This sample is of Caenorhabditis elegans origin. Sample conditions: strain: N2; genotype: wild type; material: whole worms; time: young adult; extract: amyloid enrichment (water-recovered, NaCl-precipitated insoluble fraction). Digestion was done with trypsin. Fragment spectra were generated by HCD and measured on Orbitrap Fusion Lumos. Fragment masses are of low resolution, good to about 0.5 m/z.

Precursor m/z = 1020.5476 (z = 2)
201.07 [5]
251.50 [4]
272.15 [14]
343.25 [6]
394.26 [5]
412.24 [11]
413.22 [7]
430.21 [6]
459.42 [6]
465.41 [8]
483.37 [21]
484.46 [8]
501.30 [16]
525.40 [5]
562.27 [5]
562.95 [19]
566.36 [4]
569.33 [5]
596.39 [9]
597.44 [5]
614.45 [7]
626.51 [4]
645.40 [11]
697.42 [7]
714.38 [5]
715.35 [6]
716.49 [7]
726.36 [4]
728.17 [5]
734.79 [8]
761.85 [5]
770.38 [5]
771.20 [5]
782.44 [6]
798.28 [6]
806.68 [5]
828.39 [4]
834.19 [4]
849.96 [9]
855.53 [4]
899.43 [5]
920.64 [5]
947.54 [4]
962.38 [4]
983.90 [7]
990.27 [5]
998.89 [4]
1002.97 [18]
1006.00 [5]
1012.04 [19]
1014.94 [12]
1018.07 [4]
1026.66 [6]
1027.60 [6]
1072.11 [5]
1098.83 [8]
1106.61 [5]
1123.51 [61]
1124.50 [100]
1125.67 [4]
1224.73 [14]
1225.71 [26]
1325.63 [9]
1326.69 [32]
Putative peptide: SLAASALTTTPPFHSVGVQR (0.99)
PTMs: none; Chemical formula: C90H146N26O28; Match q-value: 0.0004; Measured neutral mass: 2039.081 Da; Stretches of unproven order: S1-L2, P12-F13, S15-V16, G17-R20
Fragment assignments:
  201.07 b2
  272.15 b3
  343.25 b4
  412.24 b5-H2O
  430.21 b5
  459.42 y4
  483.37 b6-H2O
  484.46 b6-H2O iso1
  501.30 b6
  596.39 b7-H2O
  614.45 b7
  645.40 y6
  697.42 b8-H2O
  715.35 b8
  782.44 y7
  899.43 b10-H2O
  920.64 y18(2+)
  1026.66 y9
  1106.61 y10-NH3
  1123.51 y10
  1224.73 y11
  1325.63 y12